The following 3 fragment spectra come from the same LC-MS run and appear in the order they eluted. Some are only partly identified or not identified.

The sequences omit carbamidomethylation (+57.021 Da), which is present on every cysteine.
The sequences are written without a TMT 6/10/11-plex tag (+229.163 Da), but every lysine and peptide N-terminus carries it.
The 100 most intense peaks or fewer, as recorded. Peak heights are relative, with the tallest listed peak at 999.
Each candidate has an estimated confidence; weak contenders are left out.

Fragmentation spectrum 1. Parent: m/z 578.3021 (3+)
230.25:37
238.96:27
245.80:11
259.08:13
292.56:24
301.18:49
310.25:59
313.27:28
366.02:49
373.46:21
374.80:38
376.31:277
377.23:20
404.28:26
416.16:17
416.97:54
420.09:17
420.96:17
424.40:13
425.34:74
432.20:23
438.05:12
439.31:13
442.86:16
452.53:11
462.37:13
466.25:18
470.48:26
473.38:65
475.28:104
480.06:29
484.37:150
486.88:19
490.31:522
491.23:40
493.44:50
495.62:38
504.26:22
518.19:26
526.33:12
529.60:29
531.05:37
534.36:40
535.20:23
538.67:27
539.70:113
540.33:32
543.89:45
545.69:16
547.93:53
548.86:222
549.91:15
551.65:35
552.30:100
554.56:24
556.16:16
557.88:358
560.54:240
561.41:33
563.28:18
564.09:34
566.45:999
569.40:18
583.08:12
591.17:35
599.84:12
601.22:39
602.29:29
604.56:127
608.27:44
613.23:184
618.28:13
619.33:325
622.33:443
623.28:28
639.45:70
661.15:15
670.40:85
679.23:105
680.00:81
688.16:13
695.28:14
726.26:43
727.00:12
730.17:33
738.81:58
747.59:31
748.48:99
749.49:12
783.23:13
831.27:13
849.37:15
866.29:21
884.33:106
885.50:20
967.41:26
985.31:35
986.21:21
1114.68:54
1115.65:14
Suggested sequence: unidentified
Precursor neutral mass: 1731.884 Da

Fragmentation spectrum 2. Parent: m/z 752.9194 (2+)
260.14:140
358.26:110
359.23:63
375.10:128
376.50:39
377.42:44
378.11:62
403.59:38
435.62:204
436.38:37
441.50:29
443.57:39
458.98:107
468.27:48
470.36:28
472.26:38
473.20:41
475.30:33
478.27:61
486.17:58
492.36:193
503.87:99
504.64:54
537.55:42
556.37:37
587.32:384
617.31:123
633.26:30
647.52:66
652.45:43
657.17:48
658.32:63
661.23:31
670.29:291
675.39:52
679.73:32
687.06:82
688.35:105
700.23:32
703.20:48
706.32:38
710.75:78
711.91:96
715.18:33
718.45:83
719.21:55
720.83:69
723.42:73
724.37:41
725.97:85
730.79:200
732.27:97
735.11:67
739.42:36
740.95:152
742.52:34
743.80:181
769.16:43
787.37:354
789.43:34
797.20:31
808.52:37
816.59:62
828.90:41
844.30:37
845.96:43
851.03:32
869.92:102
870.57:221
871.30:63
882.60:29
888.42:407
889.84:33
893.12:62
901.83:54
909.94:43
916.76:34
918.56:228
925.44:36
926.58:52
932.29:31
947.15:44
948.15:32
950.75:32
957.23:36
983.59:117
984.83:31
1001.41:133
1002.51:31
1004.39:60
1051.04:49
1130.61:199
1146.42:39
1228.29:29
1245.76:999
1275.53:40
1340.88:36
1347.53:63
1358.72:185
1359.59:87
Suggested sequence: unidentified
Precursor neutral mass: 1503.824 Da

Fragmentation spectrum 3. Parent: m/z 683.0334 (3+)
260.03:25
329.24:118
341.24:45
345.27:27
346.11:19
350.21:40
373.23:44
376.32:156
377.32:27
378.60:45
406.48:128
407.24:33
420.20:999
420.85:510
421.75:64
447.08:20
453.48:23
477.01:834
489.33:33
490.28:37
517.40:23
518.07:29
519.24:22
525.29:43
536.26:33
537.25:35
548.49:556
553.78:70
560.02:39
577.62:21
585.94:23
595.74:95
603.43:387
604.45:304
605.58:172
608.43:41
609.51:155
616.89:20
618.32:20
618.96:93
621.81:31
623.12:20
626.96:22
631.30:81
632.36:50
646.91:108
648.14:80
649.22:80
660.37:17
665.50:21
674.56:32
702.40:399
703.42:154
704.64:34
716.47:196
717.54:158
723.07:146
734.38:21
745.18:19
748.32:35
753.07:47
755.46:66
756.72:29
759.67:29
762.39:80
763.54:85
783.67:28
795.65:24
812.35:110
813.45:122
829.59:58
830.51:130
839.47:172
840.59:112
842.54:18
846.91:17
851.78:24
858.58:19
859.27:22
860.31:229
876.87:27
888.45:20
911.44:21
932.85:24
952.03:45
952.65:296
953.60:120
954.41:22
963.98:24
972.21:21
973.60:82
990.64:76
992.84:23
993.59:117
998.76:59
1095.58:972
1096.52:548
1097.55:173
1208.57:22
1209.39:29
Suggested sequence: MLEVHIPSVGPEAEGPR - high, 98%
Modifications: only the fixed ones; Monoisotopic mass: 2046.0771 Da; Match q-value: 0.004; Precursor neutral mass: 2046.078 Da
Identified fragments: 420.20 -> b5++ | 1095.58 -> y11 | 477.01 -> b6++ | 548.49 -> y11++ | 1096.52 -> y11 iso1 | 702.40 -> b4 | 603.43 -> b3 | 952.65 -> b6 | 860.31 -> b14++ | 839.47 -> b5 | 609.51 -> b9-H2O++ | 703.42 -> b4 iso1 | 723.07 -> y14++ | 953.60 -> b6 iso1 | 329.24 -> y3 | 840.59 -> b5 iso1 | 812.35 -> y8 | 646.91 -> b10++ | 755.46 -> y7 | 795.65 -> b13++ | 1208.57 -> y12 | 911.44 -> y9

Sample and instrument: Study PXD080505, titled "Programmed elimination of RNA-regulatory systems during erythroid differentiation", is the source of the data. The study covers Homo sapiens and Mus musculus. Sample details: material: sorted blood reticulocytes; method: TMT multiplexed, SPS-MS3 with FAIMS; fraction: BPRP fraction 06. The digest was prepared with trypsin. The technique used to fragment the peptides was CID. Fragment masses are of low resolution, good to about 0.5 m/z.